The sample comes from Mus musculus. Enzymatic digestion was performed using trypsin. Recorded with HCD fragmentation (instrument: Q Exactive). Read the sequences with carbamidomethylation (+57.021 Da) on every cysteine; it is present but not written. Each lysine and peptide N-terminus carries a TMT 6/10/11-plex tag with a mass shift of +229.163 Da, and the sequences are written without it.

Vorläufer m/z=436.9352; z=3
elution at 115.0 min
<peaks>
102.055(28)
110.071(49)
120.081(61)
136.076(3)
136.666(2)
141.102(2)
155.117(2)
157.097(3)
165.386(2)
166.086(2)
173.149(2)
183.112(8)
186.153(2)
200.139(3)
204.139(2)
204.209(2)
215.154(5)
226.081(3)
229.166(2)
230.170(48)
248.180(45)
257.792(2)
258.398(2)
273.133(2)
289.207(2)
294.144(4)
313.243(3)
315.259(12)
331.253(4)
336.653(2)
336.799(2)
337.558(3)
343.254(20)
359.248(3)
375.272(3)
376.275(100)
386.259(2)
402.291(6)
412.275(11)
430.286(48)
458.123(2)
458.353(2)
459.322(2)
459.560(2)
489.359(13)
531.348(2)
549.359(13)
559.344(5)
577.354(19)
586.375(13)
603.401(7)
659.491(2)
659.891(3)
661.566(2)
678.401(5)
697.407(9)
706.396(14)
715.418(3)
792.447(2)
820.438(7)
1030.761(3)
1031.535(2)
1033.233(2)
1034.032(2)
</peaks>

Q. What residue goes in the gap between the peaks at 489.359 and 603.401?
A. They sit 114.042 apart, and that matches asparagine (N) (residue mass 114.043).

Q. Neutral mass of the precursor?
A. That works out to 1307.784 Da: (m/z − 1.00728) × 3.

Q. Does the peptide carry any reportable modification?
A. No, none.

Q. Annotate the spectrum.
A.
376.275  y1
120.081  F immonium
430.286  b2
230.170  cleaved tag
102.055  E immonium
343.254  b1
577.354  b3
706.396  b4
489.359  y2
549.359  a3
586.375  y3-NH3
315.259  a1
412.275  b2-H2O
820.438  b5
603.401  y3
402.291  a2
678.401  a4
559.344  b3-H2O
715.418  y4-NH3
359.248  y1-NH3
792.447  a5

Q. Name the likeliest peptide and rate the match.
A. {"ISFENLK": 0.99}

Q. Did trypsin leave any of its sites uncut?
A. None present.

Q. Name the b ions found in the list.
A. b1, b2, b3, b4 and b5.

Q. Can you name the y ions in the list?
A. y1, y2 and y3.

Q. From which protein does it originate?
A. Cullin-5 (Cul5, Q9D5V5), residues 614 to 620.